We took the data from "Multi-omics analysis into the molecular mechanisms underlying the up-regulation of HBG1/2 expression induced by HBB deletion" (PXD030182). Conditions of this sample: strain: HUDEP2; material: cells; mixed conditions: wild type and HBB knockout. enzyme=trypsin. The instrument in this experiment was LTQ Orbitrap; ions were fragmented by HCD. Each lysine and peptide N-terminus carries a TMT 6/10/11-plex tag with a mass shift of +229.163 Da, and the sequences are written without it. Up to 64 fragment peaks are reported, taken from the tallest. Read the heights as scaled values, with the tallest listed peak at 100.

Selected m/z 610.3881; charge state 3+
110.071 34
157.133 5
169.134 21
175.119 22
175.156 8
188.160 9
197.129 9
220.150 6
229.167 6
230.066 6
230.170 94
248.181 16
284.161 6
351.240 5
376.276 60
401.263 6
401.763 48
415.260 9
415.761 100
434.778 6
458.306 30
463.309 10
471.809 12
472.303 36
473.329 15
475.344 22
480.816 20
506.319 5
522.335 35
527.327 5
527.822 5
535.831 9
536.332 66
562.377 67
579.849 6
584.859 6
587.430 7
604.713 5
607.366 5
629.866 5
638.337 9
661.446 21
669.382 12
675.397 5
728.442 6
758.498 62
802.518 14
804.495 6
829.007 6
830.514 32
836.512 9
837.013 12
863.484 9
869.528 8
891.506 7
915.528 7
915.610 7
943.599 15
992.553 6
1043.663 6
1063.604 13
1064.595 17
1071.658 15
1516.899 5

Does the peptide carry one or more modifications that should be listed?
No, none to report.

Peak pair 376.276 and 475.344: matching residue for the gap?
The spacing of 99.068 matches valine (V), whose residue mass is 99.068.

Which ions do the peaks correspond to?
y1 376.276 | y2 475.344 | y3 562.377 | y4 661.446 | y5 758.498 | b1 587.430 | b3 2+ 351.240 | b4 830.514 | b4 2+ 415.761 | b5 943.599 | b5 2+ 472.303 | b6 1071.658 | b6 2+ 536.332 | b7 2+ 584.859 | y6-NH3 869.528 | y6-H2O 2+ 434.778 | b6-H2O 2+ 527.327 | b6-NH3 2+ 527.822 | a4 802.518 | a5 915.610 | a6 1043.663 | precursor-NH3 3+ 604.713 | int PV-CO 169.134 | int PV 197.129 | int PVS 284.161 | whole tag 230.170

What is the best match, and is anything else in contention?
KGGEIQPVSVK, probability 99%

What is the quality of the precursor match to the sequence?
Theory gives m/z 610.3870; the error is then +1.9 ppm.